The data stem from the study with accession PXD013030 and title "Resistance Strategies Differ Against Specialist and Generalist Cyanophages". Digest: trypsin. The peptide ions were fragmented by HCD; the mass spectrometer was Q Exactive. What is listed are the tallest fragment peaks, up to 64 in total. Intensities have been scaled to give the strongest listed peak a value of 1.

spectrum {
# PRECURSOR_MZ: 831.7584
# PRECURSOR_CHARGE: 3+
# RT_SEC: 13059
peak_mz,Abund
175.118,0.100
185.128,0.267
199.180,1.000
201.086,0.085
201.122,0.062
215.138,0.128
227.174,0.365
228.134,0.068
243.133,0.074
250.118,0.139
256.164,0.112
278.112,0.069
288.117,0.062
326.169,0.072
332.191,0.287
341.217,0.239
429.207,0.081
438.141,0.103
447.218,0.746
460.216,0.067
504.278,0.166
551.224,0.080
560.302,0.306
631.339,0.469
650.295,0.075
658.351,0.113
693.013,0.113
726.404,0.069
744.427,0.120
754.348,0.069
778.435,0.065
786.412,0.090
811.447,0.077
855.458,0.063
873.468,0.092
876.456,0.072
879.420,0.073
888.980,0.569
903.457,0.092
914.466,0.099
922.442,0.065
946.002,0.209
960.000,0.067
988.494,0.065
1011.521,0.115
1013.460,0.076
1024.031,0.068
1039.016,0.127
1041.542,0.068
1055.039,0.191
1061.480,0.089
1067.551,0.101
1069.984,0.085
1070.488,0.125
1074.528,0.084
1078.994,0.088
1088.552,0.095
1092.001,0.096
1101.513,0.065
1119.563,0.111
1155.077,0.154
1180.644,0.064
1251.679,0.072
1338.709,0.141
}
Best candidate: ALAESMNPDLLSAIQQH(+57.02)ISIER
Reliability: 0.70
Fragment annotation:
- y1, 175.12
- b2, 185.13
- b3, 256.16
- internal AES, 288.12
- internal PDL, 326.17
- y4, 504.28
- y12++, 726.40
- y6, 811.45
- y15++, 888.98
- y16++, 946.00
- y17++, 1011.52
- b19++, 1039.02
- y18++, 1055.04
- y8, 1067.55
- y19++, 1119.56
- y20++, 1155.08
- y9, 1180.64
- y10, 1251.68
- y11, 1338.71